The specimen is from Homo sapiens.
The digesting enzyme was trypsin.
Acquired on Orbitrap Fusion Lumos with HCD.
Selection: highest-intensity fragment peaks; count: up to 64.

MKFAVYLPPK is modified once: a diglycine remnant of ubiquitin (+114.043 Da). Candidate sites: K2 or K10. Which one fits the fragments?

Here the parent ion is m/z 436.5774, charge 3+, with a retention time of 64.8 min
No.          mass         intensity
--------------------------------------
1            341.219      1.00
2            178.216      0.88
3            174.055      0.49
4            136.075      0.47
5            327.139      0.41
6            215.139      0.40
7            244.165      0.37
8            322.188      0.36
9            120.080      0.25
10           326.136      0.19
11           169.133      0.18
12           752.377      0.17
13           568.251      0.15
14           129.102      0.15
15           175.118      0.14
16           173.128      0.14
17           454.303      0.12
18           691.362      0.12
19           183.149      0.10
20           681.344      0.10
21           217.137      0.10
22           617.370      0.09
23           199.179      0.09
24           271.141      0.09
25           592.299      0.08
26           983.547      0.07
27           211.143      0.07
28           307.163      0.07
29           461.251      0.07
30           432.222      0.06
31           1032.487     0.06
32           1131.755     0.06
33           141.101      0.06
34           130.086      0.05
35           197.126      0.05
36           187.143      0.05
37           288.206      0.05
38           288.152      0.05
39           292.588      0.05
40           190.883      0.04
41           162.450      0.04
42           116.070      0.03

The modification lies on K2, hence MK(gg)FAVYLPPK. The modification must be on K2, not on K10, to fit y2 at 244.165, y3 at 341.219 and y4 at 454.303.

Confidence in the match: 99%
Annotated peaks:
120.080: immonium F
129.102: y1-H2O
130.086: y1-NH3
136.075: immonium Y
244.165: y2
341.219: y3
454.303: y4
461.251: K(gg)FA internal
592.299: b4
617.370: y5
691.362: b5